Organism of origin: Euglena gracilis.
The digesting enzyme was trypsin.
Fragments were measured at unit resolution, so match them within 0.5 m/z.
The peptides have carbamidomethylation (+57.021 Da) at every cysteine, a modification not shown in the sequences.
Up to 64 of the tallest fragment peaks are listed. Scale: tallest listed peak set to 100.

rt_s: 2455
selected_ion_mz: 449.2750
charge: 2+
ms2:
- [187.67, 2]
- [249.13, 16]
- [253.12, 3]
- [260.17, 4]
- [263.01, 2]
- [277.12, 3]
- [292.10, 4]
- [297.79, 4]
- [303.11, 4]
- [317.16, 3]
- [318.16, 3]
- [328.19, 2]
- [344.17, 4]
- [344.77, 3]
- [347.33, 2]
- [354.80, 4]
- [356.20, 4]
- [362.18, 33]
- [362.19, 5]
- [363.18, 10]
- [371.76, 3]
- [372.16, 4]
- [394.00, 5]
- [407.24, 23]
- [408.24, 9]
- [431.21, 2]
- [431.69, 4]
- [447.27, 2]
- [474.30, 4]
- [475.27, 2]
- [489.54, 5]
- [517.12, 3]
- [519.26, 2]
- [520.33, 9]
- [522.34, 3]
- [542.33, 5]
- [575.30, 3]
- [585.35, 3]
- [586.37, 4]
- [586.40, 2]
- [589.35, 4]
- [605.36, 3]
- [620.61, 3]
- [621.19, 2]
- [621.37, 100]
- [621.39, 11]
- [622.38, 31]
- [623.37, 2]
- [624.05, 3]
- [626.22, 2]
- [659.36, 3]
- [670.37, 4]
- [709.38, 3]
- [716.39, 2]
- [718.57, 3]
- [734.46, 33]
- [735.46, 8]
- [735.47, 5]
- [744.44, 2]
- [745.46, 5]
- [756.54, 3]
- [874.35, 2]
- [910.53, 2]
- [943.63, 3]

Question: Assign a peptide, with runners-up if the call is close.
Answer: {"YITIFLK": "near certain"}

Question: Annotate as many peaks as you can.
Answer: y(2) +LK = 260.17, y(3) +F = 407.24, y(4) +I = 520.33, y(5) +T = 621.37, y(6) +I = 734.46, b(2) +YI = 277.12, y(6)-H2O = 716.39, a(2) = 249.13, y(3) M+1 = 408.24, y(6) M+1 = 735.46

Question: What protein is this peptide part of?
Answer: Small ribosomal subunit protein uS8c (rps8, P21508), residues 66 to 72.

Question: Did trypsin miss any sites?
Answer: Zero.

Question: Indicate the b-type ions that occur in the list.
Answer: b2.